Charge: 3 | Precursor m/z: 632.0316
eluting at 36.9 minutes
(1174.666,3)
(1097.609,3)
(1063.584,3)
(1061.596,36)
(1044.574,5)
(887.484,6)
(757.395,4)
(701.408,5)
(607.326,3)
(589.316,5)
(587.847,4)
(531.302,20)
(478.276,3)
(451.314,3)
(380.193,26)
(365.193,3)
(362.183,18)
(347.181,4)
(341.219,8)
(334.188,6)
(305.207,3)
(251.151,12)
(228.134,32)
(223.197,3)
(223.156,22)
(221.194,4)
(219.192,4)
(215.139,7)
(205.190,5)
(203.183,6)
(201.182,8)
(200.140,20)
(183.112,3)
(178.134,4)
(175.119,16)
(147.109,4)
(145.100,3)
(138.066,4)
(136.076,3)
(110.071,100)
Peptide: ELHINLIPNK[+304.2054]QDR
Match probability: 99%
Bond coverage: 7 of 12
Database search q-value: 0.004
Residues whose order the peaks leave open: E1-H3, P8-N9, K10-D12
Annotation: immonium H 110.071; y1 175.119; int. IN-CO 200.140; a2 215.139; int. LH-CO 223.156; int. IN 228.134; int. LH 251.151; int. INL 341.219; b3-H2O 362.183; int. HIN 365.193; b3 380.193; int. LHIN 478.276; y6^2 531.302; y7^2 587.847; b5-H2O 589.316; b5 607.326; y9^2 701.408; int. PNK[+304.2054]QD 887.484; b9 1044.574; y6 1061.596; y7 1174.666

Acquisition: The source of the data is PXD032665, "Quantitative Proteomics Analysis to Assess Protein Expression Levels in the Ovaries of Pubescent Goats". The sample was sourced from Capra hircus. Sample details: strain: Anhui white goat; material: ovary; itraq mix: prepubertal and pubertal ovaries. Proteolysis was carried out with trypsin. Data were collected on Q Exactive HF.